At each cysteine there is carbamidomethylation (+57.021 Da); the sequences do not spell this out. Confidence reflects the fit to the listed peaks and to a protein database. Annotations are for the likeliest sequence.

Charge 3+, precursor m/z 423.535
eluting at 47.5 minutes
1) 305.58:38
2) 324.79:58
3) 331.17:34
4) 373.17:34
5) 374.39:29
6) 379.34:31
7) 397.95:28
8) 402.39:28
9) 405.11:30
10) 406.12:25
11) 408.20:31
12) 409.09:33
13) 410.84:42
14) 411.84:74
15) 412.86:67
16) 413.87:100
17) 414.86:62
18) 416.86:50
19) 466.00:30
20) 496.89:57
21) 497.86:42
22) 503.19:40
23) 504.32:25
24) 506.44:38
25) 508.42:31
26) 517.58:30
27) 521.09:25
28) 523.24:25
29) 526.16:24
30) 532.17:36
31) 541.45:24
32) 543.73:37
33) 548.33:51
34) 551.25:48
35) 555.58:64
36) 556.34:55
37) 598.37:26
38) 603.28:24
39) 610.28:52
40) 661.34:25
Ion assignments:
551.25 → y5
324.79 → y6++
506.44 → y9++
603.28 → b6-H2O
Top candidate: GTVTDFPGFDGR
How sure: high
PTMs: none
Elemental formula: C56H81N15O19
Share of listed intensity explained: 10%
Backbone bonds with an ion: 3 of 11
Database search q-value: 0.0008
Protein: Annexin A5 (Anxa5, P48036)
Location: 5-16
Precursor neutral mass: 1267.583 Da

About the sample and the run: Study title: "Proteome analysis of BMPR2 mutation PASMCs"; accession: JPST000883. Organism: Mus musculus. Experimental condition: material: pulmonary artery smooth muscle cells; treatment: hypoxia. The proteins underwent trypsin digestion. Spectra from Orbitrap Fusion ETD. Fragments were measured at unit resolution, so match them within 0.5 m/z.